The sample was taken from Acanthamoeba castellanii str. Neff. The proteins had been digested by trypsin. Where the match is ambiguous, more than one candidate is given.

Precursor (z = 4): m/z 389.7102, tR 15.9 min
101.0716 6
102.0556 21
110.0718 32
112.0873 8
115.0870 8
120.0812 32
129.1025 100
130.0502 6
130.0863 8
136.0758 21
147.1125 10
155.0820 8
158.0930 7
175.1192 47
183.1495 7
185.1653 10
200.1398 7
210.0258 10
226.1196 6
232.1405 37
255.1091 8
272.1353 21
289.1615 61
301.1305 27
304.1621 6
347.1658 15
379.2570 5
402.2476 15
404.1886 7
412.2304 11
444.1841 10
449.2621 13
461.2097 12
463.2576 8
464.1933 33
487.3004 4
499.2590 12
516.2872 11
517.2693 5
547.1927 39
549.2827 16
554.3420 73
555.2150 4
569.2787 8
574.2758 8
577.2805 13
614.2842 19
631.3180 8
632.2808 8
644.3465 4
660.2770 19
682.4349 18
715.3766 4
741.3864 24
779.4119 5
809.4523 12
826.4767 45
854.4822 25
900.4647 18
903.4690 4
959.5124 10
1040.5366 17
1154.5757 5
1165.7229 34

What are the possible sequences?
KNKSEGPLADNINR
Assignment confidence: 99%

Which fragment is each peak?
102.0556 [imm E], 112.0873 [imm R-NH3], 158.0930 [y1-NH3], 175.1192 [y1], 226.1196 [b2-NH3], 272.1353 [y2-NH3], 289.1615 [y2], 402.2476 [y3], 463.2576 [b9(2+)], 499.2590 [y4-NH3], 516.2872 [y4], 569.2787 [b11-NH3(2+)], 614.2842 [y5-NH3], 631.3180 [y5], 644.3465 [b6], 741.3864 [b7], 826.4767 [a8], 854.4822 [b8], 1040.5366 [b10], 1154.5757 [b11]

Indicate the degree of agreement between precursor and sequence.
Calculated m/z 389.7101 implies an error of +0.2 ppm.

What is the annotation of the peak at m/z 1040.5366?
You are looking at b10 at m/z 1040.5366, which corresponds to the first 10 residues (KNKSEGPLAD), charge 1+.

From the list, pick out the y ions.
y1, y2, y3, y4 and y5.

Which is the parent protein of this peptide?
60S ribosomal protein L13 (ACA1_059460, L8GVI2), residues 102 to 115.